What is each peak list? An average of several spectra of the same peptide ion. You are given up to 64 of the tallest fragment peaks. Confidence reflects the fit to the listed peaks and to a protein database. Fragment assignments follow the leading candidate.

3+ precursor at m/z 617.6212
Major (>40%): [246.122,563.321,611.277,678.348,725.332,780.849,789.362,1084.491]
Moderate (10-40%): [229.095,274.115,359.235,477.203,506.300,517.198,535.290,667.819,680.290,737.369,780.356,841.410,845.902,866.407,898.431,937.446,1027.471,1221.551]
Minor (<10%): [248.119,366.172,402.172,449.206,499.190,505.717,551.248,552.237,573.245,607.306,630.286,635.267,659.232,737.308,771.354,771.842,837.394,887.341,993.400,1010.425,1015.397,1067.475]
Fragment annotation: 359.235 y(3), 506.300 y(4), 563.321 y(5), 678.348 y(6), 841.410 y(7), 898.431 y(8), 1027.471 y(9), 1084.491 y(10), 1221.551 y(11), 611.277 y(11)(2+), 667.819 y(12)(2+), 725.332 y(13)(2+), 789.362 y(14)(2+), 845.902 y(15)(2+), 274.115 b(2), 402.172 b(3), 517.198 b(4), 630.286 b(5), 477.203 b(8)(2+), 1010.425 b(9), 505.717 b(9)(2+), 1067.475 y(10)-17, 780.356 y(14)-18(2+), 780.849 y(14)-17(2+), 837.394 y(15)-17(2+), 499.190 b(4)-18, 993.400 b(9)-17, 246.122 a(2), 366.172 internal DIH
Best match: C[+57.0215]LQDIHGEGYDGFIAR
Match confidence: 99%
Other candidates: -
Modified residues: carbamidomethylation on C1
Chemical formula: C80H119N23O26S
Theoretical neutral mass: 1849.8417 Da
Backbone bonds with an ion: 13 of 15
Residues the ladder does not order: I14-R16

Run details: In terms of species, the sample is from Zea mays. The technique used to fragment the peptides was CID.